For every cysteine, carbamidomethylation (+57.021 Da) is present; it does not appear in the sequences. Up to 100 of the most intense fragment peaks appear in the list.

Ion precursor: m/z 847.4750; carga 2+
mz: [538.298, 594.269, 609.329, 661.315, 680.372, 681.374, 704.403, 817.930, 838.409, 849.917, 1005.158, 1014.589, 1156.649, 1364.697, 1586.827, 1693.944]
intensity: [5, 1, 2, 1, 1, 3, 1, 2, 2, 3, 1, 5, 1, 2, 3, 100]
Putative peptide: SLSHLAAPVQSK[+86.0368]LEK
Posterior probability: 0.20
Other contenders: SLSHLAAPVQSKLEK[+86.0368] 0.15
The peaks do not settle the modification site.
Explained peaks for the first candidate:
precursor	1693.944
b5	538.298
y8	1014.589
b6	609.329
b7	680.372
y10	1156.649

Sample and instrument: Sample source (organism): Mus musculus. Kidney tissue ground in liquid nitrogen and lysed in 8 M urea with deacetylase inhibitors (NAM, TSA). Proteins reduced with DTT, alkylated with iodoacetamide and digested with trypsin. Lactyl-lysine peptides enriched, analysed by LC-MS/MS on a timsTOF Pro. Conditions of this sample: material: kidney. The sample was digested using trypsin. The data come from timsTOF Pro. The software merged each recognised isotope cluster into one peak at charge 1.